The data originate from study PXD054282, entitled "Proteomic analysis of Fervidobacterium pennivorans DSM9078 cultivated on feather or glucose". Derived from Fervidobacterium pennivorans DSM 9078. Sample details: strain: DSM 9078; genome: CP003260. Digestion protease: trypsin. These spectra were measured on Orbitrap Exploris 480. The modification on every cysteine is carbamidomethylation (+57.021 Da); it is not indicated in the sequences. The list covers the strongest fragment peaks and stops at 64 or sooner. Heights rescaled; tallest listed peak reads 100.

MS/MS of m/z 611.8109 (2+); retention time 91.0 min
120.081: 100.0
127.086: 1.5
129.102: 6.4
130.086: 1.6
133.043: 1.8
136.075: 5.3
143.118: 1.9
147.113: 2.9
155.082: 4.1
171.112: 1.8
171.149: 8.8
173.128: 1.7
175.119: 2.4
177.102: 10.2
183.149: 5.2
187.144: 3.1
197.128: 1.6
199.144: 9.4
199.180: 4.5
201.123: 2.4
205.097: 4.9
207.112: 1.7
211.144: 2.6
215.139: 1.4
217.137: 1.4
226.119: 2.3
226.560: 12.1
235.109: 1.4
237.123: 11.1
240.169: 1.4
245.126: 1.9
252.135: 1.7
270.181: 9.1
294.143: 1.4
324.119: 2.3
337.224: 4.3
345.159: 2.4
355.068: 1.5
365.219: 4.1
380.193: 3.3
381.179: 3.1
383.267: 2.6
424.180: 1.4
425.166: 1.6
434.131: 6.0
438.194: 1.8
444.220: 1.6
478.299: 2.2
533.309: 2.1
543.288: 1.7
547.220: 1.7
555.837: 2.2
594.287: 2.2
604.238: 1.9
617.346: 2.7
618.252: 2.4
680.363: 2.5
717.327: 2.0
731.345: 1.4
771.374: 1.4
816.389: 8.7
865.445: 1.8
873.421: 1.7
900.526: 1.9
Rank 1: VVALCTGDLGFA - 99%
PTMs: only the fixed ones | Mass error: +0.7 ppm | Matched intensity: 59% | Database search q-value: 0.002 | Species: Fervidobacterium pennivorans | Observed mass: 1221.607 Da | Cleavage: one end was not made by the enzyme
Marked peaks: immonium F (120.081) | immonium C(cam) (133.043) | internal-VA-CO (143.118) | internal-VA (171.112) | a2 (171.149) | internal-GF-CO (177.102) | b2 (199.144) | internal-GF (205.097) | y2 (237.123) | b3 (270.181) | y3 (294.143) | internal-ALC (345.159) | b4 (383.267) | internal-CTGD (434.131) | b5 (543.288) | b8 (816.389)